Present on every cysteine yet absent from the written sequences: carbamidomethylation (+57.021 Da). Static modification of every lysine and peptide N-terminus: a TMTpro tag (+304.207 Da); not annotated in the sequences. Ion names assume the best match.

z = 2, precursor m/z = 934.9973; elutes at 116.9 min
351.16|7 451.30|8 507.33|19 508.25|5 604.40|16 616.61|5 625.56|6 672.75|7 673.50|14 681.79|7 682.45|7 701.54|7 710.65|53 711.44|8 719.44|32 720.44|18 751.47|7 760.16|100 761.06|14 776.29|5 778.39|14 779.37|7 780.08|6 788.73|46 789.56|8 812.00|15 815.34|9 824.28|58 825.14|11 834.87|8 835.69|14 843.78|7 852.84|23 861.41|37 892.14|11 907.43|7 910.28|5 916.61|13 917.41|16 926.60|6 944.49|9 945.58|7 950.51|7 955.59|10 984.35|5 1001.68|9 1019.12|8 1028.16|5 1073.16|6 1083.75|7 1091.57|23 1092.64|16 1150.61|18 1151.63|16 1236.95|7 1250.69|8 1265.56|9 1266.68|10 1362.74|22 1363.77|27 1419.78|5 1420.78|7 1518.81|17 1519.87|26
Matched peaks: y4 at 351.16 | y6 at 507.33 | y6 M+1 at 508.25 | b2 at 604.40 | b3-H2O at 701.54 | b3 at 719.44 | b3 M+1 at 720.44 | y9 at 778.39 | y9 M+1 at 779.37 | y10-H2O at 907.43 | a6 at 916.61 | b6 at 944.49 | b7 at 1091.57 | b7 M+1 at 1092.64 | y13 at 1150.61 | y13 M+1 at 1151.63 | y14 at 1265.56 | b10 at 1362.74 | b11 at 1419.78 | b12 at 1518.81
Ranking: {"WLDPGAFGTLGVGAGF": "highly likely"}
Modifications: only the fixed ones
Monoisotopic mass: 1867.9793 Da
Taxon: Homo sapiens
Specificity: one end was not made by the enzyme
Order taken from the database: W1-L2, P4-A6, G8-L10, G13-F16

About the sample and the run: organism=Homo sapiens. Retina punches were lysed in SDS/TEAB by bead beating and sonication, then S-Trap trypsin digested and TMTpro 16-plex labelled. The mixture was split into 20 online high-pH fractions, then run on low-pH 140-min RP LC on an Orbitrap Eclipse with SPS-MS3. Protease: trypsin. Instrument = Orbitrap Eclipse; fragmentation = CID. Expect fragment mass errors of up to 0.5 m/z.